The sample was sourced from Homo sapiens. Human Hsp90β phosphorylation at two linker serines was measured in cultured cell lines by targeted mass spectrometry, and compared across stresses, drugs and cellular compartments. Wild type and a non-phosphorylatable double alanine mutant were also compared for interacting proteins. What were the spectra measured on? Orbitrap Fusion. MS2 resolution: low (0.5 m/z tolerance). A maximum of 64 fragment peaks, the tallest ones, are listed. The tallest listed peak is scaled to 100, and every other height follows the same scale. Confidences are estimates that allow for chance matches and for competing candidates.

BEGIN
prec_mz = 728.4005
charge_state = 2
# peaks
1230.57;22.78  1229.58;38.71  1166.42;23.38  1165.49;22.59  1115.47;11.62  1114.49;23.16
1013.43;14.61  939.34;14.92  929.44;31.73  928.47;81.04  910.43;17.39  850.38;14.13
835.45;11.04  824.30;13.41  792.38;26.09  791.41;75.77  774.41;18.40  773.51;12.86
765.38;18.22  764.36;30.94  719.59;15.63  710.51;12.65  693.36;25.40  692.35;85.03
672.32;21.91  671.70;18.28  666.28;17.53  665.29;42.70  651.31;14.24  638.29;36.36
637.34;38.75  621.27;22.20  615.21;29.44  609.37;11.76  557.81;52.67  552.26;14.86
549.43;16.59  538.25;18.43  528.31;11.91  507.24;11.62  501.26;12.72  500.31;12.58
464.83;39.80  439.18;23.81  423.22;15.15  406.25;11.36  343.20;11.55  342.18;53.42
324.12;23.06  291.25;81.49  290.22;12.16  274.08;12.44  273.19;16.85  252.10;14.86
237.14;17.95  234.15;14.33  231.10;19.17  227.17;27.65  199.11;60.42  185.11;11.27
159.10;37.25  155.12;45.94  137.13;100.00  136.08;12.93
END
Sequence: ILDWHVANTDK(+8.01)K(+8.01)
Conf.: very strong, 99%
Modified residues: a heavy SILAC label on K11 and a heavy SILAC label on K12 | Elemental formula: C53[13C]12H102N14[15N]4O19 | Explained intensity: 76% | Species: Homo sapiens | Observed mass: 1454.786 Da
Assignments: 155.12 (y1) | 291.25 (y2) | 406.25 (y3) | 507.24 (y4) | 621.27 (y5) | 692.35 (y6) | 791.41 (y7) | 928.47 (y8) | 464.83 (y8^2) | 1114.49 (y9) | 557.81 (y9^2) | 1229.58 (y10) | 615.21 (y10^2) | 227.17 (b2) | 342.18 (b3) | 528.31 (b4) | 665.29 (b5) | 764.36 (b6) | 835.45 (b7) | 1165.49 (b10) | 651.31 (b11^2) | 137.13 (y1-H2O) | 273.19 (y2-H2O) | 774.41 (y7-NH3) | 910.43 (y8-H2O) | 324.12 (b3-H2O) | 199.11 (a2) | 500.31 (a4) | 637.34 (a5) | 719.59 (p-H2O^2) | 159.10 (imm(W)) | 666.28 (b5+i) | 693.36 (y6+i) | 765.38 (b6+i) | 792.38 (y7+i) | 929.44 (y8+i) | 1115.47 (y9+i) | 1230.57 (y10+i)